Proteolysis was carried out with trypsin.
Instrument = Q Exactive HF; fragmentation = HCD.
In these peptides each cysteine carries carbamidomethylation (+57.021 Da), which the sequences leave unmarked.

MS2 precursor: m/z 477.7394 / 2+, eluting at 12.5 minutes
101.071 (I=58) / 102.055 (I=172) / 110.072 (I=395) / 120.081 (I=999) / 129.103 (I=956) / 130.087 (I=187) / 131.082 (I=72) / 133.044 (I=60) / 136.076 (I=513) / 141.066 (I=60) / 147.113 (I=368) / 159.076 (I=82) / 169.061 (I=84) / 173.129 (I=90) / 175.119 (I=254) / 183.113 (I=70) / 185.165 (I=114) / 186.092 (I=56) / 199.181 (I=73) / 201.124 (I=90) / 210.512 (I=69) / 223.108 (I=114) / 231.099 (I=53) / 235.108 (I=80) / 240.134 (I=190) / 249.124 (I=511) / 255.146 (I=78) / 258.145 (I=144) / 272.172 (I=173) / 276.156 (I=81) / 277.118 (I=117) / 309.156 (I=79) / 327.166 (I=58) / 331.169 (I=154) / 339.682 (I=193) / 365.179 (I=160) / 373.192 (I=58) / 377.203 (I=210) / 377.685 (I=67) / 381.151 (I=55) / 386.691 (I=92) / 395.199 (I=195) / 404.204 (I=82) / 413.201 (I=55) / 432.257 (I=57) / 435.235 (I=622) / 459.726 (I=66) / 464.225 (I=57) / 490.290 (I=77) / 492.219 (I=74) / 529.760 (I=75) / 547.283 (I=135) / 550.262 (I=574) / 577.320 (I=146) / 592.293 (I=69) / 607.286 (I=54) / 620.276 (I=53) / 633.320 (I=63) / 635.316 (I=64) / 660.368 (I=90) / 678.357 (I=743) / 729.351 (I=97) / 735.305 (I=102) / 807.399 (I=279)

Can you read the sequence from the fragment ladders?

Precursor m/z = 477.7394, charge = 2+, neutral mass = 953.464 Da.

Here is the y series, read from the C-terminus and starting from water plus a proton (19.018):
y1 175.119: +156.101 = R
y2 272.172: +97.053 = P
y3 435.235: +163.063 = Y
y4 550.262: +115.027 = D
y5 678.357: +128.095 = K
y6 807.399: +129.042 = E
Subtract the last y ion from the whole peptide (MH+): 147.07 = F

Record: peptide FEKDYPR, matched; mass 953.461 Da, calculated.

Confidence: 95%
Annotated peaks: y1 at 175.12 | y2 at 272.17 | y3 at 435.24 | y4 at 550.26 | y5 at 678.36 | y5++ at 339.68 | y6 at 807.40 | y6++ at 404.20 | b2 at 277.12 | y2-NH3 at 255.15 | y5-NH3++ at 331.17 | y6-H2O++ at 395.20 | a2 at 249.12 | internal EK-H2O at 240.13 | internal EK at 258.15 | imm(E) at 102.06 | imm(F) at 120.08 | imm(Y) at 136.08